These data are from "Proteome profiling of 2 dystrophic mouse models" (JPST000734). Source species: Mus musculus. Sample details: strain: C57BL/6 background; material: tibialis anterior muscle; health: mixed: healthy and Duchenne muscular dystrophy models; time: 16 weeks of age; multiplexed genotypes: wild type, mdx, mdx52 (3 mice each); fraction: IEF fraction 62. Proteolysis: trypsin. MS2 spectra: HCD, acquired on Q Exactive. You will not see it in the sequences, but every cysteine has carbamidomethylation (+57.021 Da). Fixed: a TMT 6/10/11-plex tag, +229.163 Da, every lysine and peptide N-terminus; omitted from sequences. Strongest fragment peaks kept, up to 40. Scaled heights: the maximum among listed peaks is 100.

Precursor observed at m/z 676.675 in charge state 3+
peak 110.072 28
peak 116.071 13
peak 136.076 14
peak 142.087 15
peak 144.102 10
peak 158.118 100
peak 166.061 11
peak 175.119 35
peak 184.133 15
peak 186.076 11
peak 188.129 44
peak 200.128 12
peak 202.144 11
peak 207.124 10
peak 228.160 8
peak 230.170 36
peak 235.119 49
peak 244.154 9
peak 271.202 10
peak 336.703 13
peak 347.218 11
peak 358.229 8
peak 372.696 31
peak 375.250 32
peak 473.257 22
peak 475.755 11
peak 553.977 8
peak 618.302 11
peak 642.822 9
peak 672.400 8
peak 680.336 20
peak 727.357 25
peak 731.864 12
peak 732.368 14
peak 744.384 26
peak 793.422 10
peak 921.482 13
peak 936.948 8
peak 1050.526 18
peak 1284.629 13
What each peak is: 175.119 [y1 +R], 680.336 [y6], 793.422 [y7 +L], 921.482 [y8 +Q], 1050.526 [y9 +E], 1284.629 [y11 +PH], 642.822 [y11(2+)], 358.229 [b1 +Q], 473.257 [b2 +D], 744.384 [b4 +RD], 372.696 [b4(2+)], 618.302 [b8(2+)], 731.864 [b11(2+) +LGG], 727.357 [b4-NH3], 110.072 [Imm-H], 136.076 [Imm-Y], 230.170 [tag ion], 732.368 [b11(2+) isotope]
Matches:
#1 QDRDPHEQLGGVYER (99%)
Formula: C83[13C]4H135N26[15N]O29; Calculated monoisotopic mass: 2027.0024 Da; Intensity explained: 45%; From protein: GTP-binding protein REM 1 (Rem1, O35929); Precursor neutral mass: 2027.003 Da